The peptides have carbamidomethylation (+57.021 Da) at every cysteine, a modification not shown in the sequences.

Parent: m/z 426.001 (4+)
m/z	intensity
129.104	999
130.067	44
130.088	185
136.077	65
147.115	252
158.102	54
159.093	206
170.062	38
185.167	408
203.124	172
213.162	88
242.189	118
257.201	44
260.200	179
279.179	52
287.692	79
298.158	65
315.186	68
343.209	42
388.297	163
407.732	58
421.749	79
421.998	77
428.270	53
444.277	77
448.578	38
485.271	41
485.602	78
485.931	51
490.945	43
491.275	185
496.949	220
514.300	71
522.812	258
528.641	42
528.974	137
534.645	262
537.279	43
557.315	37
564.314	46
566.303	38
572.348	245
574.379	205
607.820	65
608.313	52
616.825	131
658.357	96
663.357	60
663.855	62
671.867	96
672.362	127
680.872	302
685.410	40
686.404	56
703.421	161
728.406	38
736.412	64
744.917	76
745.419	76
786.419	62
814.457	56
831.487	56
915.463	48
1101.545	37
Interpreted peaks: 147.115 -> y1 +K, 260.200 -> y2 +I, 388.297 -> y3 +K, 574.379 -> y4 +W, 287.692 -> y4²⁺, 703.421 -> y5 +E, 831.487 -> y6 +Q, 566.303 -> y9²⁺ +GNE, 616.825 -> y10²⁺ +T, 680.872 -> y11²⁺ +K, 744.917 -> y12²⁺ +K, 496.949 -> y12³⁺, 534.645 -> y13³⁺ +L, 213.162 -> b2 +VL, 564.314 -> b10²⁺, 129.104 -> y1-H2O, 130.088 -> y1-NH3, 242.189 -> y2-H2O, 279.179 -> y4-NH3²⁺, 685.410 -> y5-H2O, 343.209 -> y5-H2O²⁺, 814.457 -> y6-NH3, 407.732 -> y6-NH3²⁺, 607.820 -> y10-H2O²⁺, 608.313 -> y10-NH3²⁺, 671.867 -> y11-H2O²⁺, 672.362 -> y11-NH3²⁺, 736.412 -> y12-NH3²⁺, 491.275 -> b9-NH3²⁺, 185.167 -> a2, 421.749 -> parent-NH3⁴⁺, 257.201 -> internal-KK, 315.186 -> internal-WK, 428.270 -> internal-WKI, 557.315 -> internal-EWKI, 159.093 -> imm. W, 421.998 -> parent-NH3⁴⁺ iso1, 745.419 -> y12²⁺ iso1
Peptide call: VLKKTGNEQEWKIK, confident
Mods: none | Elemental formula: C77H129N21O22 | Calculated monoisotopic mass: 1699.9621 Da | Share of listed intensity explained: 73% | Protein: CD48 antigen (CD48, P09326) | Position in protein: 111-124 | Species: Homo sapiens | Precursor neutral mass: 1699.975 Da

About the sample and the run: Sample organism: Homo sapiens. The protease here was trypsin. Peptide fragmentation: HCD.